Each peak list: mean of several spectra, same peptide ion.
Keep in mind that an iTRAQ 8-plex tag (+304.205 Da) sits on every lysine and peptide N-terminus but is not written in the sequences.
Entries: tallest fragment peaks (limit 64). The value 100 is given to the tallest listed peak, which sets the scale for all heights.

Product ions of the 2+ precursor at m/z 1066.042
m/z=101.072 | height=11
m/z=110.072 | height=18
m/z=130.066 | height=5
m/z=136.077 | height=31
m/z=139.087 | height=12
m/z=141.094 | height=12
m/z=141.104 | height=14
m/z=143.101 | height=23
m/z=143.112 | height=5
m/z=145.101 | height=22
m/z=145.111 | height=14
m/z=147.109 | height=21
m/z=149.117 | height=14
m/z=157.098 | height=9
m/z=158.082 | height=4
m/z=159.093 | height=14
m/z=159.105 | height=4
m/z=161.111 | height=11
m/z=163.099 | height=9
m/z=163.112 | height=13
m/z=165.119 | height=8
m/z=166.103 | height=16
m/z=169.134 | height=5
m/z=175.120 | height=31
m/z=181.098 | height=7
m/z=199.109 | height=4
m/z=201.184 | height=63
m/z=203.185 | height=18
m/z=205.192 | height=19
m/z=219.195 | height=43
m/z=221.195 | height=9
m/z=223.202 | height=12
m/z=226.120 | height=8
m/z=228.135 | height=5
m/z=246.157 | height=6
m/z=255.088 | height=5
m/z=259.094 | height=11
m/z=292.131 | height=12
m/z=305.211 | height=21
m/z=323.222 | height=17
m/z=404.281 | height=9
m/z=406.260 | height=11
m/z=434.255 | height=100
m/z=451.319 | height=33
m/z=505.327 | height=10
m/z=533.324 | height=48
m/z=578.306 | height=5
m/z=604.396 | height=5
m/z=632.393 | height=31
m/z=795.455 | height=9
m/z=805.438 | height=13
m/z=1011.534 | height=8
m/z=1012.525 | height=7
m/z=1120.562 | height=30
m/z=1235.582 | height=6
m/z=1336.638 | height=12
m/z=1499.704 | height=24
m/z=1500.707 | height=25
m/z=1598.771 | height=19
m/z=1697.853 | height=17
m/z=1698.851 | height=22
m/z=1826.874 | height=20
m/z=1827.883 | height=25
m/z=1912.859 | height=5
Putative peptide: EVVYTDWEQVANFAR
Probability correct: 0.99
Calculated monoisotopic mass: 2130.0689 Da
Explained intensity: 48%
Bond coverage: 10 of 14
Protein match: Protoporphyrinogen IX dehydrogenase [quinone] (hemG, P0ACB4)
Position in protein: 155-169
Stretches of unproven order: W7-E8, Q9-V10, A11-F13
Fragment ions:
imm(Q): 101.072
imm(Y): 136.077
imm(W): 159.093
y1+: 175.120
y2+: 246.157
whole tag: 305.211
a1+: 406.260
b1+: 434.255
a2+: 505.327
b2+: 533.324
y5+: 578.306
a3+: 604.396
b3+: 632.393
b4+: 795.455
y7+: 805.438
b6+: 1011.534
b6+ M+1: 1012.525
y9+: 1120.562
y10+: 1235.582
y11+: 1336.638
y12+: 1499.704
y12+ M+1: 1500.707
y13+: 1598.771
y14+: 1697.853
y14+ M+1: 1698.851

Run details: The sample derives from Escherichia coli. Acquired with HCD fragmentation.